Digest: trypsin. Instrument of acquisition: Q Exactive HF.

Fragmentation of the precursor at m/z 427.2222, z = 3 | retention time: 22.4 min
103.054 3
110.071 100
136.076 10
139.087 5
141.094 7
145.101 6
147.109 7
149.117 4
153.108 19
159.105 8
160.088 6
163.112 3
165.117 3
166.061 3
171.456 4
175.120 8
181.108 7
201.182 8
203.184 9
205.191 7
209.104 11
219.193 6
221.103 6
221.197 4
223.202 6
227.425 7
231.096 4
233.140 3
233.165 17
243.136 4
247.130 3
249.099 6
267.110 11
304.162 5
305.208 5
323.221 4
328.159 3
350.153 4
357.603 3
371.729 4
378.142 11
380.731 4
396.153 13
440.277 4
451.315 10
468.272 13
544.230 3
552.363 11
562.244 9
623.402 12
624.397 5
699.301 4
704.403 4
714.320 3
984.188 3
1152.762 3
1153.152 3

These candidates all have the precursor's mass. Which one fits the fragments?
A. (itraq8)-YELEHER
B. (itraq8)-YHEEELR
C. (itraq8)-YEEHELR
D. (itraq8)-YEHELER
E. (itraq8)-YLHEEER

Choice E ((itraq8)-YLHEEER). The b and y ions that match come to 3 for A, 2 for B, 2 for C, 3 for D and 6 for E.

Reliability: fairly confident, 95%
Peak identities: y1 175.120, y2 304.162, y4 562.244, y5 699.301, y5++ 350.153, b1 468.272, y4-H2O 544.230, a1 440.277, immonium H 110.071, immonium Y 136.076, tag ion 305.208